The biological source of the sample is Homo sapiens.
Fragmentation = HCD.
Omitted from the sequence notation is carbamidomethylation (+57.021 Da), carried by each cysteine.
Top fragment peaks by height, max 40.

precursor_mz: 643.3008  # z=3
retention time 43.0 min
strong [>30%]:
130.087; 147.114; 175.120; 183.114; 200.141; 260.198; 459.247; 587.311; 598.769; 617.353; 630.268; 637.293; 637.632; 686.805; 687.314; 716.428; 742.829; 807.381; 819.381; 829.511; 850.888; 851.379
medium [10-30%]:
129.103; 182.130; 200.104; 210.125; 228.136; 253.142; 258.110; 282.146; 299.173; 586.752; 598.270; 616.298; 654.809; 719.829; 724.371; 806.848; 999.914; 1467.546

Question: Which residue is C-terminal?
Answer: It is arginine (R).

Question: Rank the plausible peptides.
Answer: QVAQELSGEDM(+15.99)HQFHR [99%]

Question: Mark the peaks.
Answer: y1 175.12; internal AQ 200.10; a2 200.14; b2-H2O 210.13; b2 228.14; internal QE 258.11; b3-NH3 282.15; b3 299.17; y3 459.25; y9²⁺ 586.75; y4 587.31; y10-CH4SO²⁺ 598.27; y10²⁺ 630.27; precursor-H2O³⁺ 637.29; precursor-NH3³⁺ 637.63; y11-CH4SO²⁺ 654.81; y11²⁺ 686.81; y5 724.37; y12-NH3²⁺ 742.83; y13-NH3²⁺ 806.85; y14²⁺ 850.89